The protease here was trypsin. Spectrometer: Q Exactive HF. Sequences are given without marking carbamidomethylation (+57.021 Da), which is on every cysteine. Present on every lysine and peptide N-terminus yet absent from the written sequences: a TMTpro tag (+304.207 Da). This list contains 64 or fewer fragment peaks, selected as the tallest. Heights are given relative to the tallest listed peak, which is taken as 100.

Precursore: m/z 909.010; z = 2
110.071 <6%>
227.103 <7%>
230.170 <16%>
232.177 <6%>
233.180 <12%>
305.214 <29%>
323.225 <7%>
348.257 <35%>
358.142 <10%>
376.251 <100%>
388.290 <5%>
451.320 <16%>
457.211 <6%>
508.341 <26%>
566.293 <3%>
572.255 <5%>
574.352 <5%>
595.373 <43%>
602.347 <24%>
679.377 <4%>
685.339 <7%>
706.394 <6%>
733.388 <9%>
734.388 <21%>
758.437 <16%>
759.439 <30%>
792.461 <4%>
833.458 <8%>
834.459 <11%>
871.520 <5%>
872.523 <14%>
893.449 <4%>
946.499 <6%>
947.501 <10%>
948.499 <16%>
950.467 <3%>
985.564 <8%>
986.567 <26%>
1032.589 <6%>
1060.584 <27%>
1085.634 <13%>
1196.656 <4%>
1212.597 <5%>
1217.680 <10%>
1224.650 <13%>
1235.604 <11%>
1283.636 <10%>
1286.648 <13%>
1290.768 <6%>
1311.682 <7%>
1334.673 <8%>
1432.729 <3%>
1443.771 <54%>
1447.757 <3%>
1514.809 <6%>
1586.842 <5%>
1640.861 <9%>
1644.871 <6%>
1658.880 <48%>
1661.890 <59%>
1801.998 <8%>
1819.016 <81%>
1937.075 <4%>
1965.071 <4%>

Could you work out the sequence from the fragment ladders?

The precursor has m/z 909.010 and charge 2+, which gives a neutral mass of 1816.005 Da.

y ions in order from the C-terminus, measured from water plus a proton (19.018):
y1 451.320: +432.302 = K(+304.21)
y2 508.341: +57.021 = G
y3 595.373: +87.032 = S
y4 758.437: +163.064 = Y
y5 871.520: +113.083 = L/I
y6 985.564: +114.044 = N
Step from the last y ion to MH+: 831.45 = a gap, left open

b series from the N-terminal end, starting value H+ (1.007):
b1 376.251: +375.244 = A with the terminal +304.21
b3 602.347: +226.096 = a gap that fits E + P (order open)
b4 733.388: +131.041 = M
b6 946.499: +213.111 = a gap that fits G + R, or N + V (order open)

Given the precursor mass, the b ion at 733.388 and the y ion at 985.564 break bonds that are 99.07 apart: V

These steps get as far as A<226.096>MVNLYSGK, leaving the gaps open. Read L as L or I.

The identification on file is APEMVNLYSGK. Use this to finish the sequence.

PE weighs 226.095, for the gap of 226.096.
Whole peptide: calculated 1816.005 Da, measured 1816.005.

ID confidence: 0.99
Peak annotations:
  376.251 b1
  595.373 y3
  348.257 a1
  305.214 tag ion
  508.341 y2
  602.347 b3
  451.320 y1
  758.437 y4
  358.142 internal-PEM
  733.388 b4
  985.564 y6
  457.211 internal-PEMV
  946.499 b6
  871.520 y5
  574.352 a3